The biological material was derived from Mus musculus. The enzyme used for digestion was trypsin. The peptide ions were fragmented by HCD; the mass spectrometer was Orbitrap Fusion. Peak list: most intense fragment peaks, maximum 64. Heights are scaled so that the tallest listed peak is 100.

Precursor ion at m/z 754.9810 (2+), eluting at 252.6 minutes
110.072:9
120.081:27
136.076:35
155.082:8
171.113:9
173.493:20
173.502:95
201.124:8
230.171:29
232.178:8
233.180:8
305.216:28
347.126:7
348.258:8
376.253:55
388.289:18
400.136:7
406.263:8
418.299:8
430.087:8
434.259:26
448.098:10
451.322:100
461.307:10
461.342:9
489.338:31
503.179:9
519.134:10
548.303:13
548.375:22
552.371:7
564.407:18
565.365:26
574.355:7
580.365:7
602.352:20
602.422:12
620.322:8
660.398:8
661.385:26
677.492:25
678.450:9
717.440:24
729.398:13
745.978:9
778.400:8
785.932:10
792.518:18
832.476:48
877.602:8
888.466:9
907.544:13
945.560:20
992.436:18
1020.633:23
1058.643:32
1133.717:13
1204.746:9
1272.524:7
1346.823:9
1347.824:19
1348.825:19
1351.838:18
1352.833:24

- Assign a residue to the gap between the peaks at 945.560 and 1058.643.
  They sit 113.083 apart, and that matches leucine or isoleucine (L/I) (residue mass 113.084).

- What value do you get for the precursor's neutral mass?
  1507.947 Da, obtained as 2 × (m/z − 1.00728).

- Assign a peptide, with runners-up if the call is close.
  (tmtpro)-AILDDLLK(tmtpro)
Est. probability: 99%
Lower-ranked matches: -

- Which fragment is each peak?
  305.216 whole tag, 348.258 a1, 376.253 b1, 451.322 y1, 461.342 a2, 489.338 b2, 564.407 y2, 602.422 b3, 677.492 y3, 745.978 p-H2O++, 792.518 y4, 832.476 b5, 907.544 y5, 945.560 b6, 1020.633 y6, 1058.643 b7, 1133.717 y7

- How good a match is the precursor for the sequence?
  Taking 754.9808 as the calculated m/z, the error equals +0.2 ppm.

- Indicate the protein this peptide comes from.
  Long-chain-fatty-acid--CoA ligase 1 (Acsl1, P41216), residues 634 to 641.

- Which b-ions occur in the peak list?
  b1, b2, b3, b5, b6 and b7.

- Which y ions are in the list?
  y1, y2, y3, y4, y5, y6 and y7.